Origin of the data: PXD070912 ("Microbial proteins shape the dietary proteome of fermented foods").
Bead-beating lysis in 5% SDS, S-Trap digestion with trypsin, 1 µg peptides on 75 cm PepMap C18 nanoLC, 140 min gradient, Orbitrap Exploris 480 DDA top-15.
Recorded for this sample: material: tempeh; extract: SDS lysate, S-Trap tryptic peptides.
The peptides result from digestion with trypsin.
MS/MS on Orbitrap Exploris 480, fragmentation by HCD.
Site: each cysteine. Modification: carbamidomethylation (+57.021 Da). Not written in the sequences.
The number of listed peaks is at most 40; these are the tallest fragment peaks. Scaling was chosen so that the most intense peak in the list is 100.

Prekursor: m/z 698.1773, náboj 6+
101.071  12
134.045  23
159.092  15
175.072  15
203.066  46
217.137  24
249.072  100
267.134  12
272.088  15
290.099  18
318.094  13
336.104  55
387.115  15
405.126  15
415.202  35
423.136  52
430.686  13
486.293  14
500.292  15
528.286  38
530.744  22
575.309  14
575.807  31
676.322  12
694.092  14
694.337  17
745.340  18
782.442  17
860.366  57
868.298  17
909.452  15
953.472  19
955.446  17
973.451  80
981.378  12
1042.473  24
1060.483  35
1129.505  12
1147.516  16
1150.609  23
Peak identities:
486.293: y4
953.472: y8
676.322: y11-NH3 2+
101.071: immonium Q
159.092: immonium W
Potential peptides: {"LNECQLNNLNALEPDHRVESEGGLIQTWN[Deamidated]SQHPELK": "unlikely", "LNECQLNNLNALEPDHRVESEGGLIQTWNSQ[Deamidated]HPELK": "unlikely", "LN[Deamidated]ECQLNNLNALEPDHRVESEGGLIQTWNSQHPELK": "unlikely", "LNECQLNNLNALEPDHRVESEGGLIQTWNSQHPELK selected as M+1": "unlikely"}
Observed mass: 4183.020 Da